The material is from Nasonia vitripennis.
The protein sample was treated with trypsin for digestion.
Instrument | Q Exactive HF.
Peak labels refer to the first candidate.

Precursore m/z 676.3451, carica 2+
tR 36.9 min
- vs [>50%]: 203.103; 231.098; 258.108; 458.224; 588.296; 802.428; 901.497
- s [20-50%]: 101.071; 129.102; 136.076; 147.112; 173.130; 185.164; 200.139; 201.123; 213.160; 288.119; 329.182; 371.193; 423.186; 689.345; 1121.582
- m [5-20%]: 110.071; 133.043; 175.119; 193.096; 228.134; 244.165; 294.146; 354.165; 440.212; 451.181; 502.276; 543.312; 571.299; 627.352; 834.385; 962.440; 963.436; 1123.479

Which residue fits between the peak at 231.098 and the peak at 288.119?
Observed difference: 57.021. Matching residue: glycine (G). Residue mass: 57.021.

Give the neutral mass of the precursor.
Applying (m/z − 1.00728) × 2 yields 1350.676 Da.

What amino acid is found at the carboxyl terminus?
That is lysine (K).

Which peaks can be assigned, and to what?
129.102 = y1-H2O+, 136.076 = imm(Y), 147.112 = y1+, 185.164 = internal VI-CO, 203.103 = a2+, 213.160 = internal VI, 231.098 = b2+, 288.119 = b3+, 423.186 = a4+, 451.181 = b4+, 588.296 = y5+, 689.345 = y6+, 802.428 = y7+, 901.497 = y8+, 1121.582 = y10+

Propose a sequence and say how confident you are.
TEGYVITPNTEK
Match confidence: 0.90
Alternative assignments: n/a

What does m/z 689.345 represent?
The peak at m/z 689.345 is assigned to y6+, which represents the last 6 residues (TPNTEK), charge 1+.

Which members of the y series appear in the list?
y1, y5, y6, y7, y8 and y10.

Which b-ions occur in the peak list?
b2, b3 and b4.

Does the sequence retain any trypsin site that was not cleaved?
No missed cleavages.